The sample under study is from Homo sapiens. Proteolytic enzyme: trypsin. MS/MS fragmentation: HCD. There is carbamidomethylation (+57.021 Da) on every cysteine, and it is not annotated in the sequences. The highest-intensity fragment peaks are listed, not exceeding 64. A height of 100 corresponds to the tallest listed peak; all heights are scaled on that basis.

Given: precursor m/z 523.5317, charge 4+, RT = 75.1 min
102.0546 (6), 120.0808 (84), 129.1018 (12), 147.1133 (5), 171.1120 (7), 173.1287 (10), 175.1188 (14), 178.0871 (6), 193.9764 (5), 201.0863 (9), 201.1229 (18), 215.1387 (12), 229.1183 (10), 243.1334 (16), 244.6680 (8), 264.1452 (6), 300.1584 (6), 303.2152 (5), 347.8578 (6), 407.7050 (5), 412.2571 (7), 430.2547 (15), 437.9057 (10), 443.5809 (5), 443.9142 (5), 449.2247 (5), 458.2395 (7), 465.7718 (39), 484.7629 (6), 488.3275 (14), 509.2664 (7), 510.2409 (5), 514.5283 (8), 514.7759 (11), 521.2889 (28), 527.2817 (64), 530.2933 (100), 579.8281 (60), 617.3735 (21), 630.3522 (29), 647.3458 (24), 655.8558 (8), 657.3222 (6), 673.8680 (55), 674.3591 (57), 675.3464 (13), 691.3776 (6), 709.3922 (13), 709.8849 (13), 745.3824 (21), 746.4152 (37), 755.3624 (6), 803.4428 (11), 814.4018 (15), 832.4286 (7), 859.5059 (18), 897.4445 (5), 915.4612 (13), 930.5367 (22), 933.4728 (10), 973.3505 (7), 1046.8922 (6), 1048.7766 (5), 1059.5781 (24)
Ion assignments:
175.12: y1 +R
303.22: y2 +K
488.33: y4 +GK
244.67: y4^2+
617.37: y5 +E
746.42: y6 +E
859.51: y7 +L
430.25: y7^2+
930.54: y8 +A
465.77: y8^2+
1059.58: y9 +E
530.29: y9^2+
579.83: y10^2+ +V
630.35: y11^2+ +T
673.87: y12^2+ +S
709.39: y13^2+ +A
171.11: b1 +[+42.0106]-K
412.26: b3 +LQ
527.28: b4 +D
264.15: b4^2+
674.36: b5 +F
745.38: b6 +A
832.43: b7 +S
933.47: b8 +T
521.29: y9-H2O^2+
509.27: b4-H2O
657.32: b5-NH3
814.40: b7-H2O
407.71: b7-H2O^2+
915.46: b8-H2O
458.24: b8-H2O^2+
173.13: internal TV-CO
201.09: internal EA
201.12: internal TV
215.14: internal LE-CO
229.12: internal VE
243.13: internal LE
300.16: internal VEA
102.05: imm. E
120.08: imm. F
Peptide candidates:
1. [+42.0106]-KLQDFASTVEALEEGKKR [99%]
PTMs: acetylation on the N-terminus; Molecular formula: C91H151N25O31; Cleavages seen: 15 of 17; Stretches of unproven order: L2-Q3, G15-K16